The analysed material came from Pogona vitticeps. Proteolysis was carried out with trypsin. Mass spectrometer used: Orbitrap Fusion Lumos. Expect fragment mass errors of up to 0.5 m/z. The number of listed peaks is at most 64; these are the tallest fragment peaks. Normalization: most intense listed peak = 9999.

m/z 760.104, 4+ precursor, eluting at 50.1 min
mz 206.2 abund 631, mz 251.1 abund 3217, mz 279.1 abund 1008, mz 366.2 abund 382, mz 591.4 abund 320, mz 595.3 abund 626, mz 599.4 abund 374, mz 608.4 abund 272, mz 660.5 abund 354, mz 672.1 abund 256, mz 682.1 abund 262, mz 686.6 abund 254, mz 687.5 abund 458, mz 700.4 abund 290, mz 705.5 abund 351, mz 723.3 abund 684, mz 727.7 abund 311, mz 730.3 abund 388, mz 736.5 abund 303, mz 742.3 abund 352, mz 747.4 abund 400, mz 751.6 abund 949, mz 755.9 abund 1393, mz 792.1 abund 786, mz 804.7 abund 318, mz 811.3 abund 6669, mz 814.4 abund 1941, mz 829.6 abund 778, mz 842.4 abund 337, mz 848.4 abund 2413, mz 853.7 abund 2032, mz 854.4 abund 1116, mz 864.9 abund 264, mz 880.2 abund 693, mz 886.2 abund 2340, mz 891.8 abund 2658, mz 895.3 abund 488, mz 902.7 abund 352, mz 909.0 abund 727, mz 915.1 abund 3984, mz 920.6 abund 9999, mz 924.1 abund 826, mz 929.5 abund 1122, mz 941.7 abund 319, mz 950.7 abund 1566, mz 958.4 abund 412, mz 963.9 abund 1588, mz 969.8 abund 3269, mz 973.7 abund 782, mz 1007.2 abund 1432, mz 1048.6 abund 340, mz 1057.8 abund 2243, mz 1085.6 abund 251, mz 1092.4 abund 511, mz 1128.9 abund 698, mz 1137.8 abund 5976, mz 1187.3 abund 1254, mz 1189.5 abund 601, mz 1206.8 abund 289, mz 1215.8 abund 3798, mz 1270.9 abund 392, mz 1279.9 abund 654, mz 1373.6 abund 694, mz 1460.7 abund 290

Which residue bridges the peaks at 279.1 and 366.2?
Subtraction gives 87.1, which matches the residue mass of serine (S) (87.0).

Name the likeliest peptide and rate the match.
MFSNQGVC[+57.0215]TLEIRKPSPYDGGTYTC[+57.0215]R
Est. probability: 0.99
Could also be: none found

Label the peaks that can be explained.
251.1: a2, 279.1: b2, 366.2: b3, 595.3: y10^2+, 599.4: y4, 608.4: b5, 687.5: y12^2+, 700.4: y5, 747.4: b7-NH3, 751.6: y13^2+, 755.9: p-H2O^4+, 814.4: y7, 829.6: y14^2+, 853.7: y22^3+, 886.2: y15^2+, 891.8: y23^3+, 920.6: y24^3+, 924.1: b8, 929.5: y8, 950.7: y16^2+, 969.8: y25^3+, 973.7: b17^2+, 1007.2: y17^2+, 1057.8: y18^2+, 1092.4: y9, 1137.8: y19^2+, 1187.3: y20^2+, 1189.5: y10, 1215.8: y21^2+, 1279.9: y22^2+, 1373.6: y12

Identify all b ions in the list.
b2, b3, b5, b8 and b17.

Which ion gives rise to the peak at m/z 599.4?
m/z 599.4 corresponds to y4, i.e. the last 4 residues (YTCR), charge 1+.

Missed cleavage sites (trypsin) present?
1; cleavage was missed after R13.

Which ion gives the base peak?
m/z 920.6, ion y24^3+, the last 24 residues (SNQGVCTLEIRKPSPYDGGTYTCR), charge 3+.